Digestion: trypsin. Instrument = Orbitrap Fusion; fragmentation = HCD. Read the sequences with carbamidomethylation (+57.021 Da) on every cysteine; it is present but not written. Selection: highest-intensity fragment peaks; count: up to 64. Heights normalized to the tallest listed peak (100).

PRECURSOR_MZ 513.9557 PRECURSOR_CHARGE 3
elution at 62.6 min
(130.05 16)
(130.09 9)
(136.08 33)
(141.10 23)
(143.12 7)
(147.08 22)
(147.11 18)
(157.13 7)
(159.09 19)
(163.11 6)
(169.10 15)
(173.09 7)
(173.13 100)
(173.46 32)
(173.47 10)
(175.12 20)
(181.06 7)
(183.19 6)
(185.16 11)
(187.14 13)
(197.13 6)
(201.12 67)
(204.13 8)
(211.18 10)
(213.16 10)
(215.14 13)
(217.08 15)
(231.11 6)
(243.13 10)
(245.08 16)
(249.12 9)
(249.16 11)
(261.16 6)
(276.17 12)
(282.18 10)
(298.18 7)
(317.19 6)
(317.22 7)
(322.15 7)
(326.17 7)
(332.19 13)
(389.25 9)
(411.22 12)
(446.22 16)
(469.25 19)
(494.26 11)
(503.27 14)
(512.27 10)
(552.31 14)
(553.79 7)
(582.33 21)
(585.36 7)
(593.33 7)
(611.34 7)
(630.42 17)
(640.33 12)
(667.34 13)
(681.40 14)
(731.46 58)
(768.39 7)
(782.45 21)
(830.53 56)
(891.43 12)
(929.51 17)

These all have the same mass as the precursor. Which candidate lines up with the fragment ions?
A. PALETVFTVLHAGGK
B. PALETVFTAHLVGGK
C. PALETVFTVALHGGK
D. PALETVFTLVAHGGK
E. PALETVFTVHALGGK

A - PALETVFTVLHAGGK.

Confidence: confident
Assignments: 130.09 (y1-NH3+), 141.10 (a2+), 147.11 (y1+), 169.10 (b2+), 204.13 (y2+), 261.16 (y3+), 282.18 (b3+), 332.19 (y4+), 411.22 (b4+), 469.25 (y5+), 494.26 (b5-H2O+), 512.27 (b5+), 582.33 (y6+), 593.33 (b6-H2O+), 611.34 (b6+), 681.40 (y7+), 782.45 (y8+), 929.51 (y9+)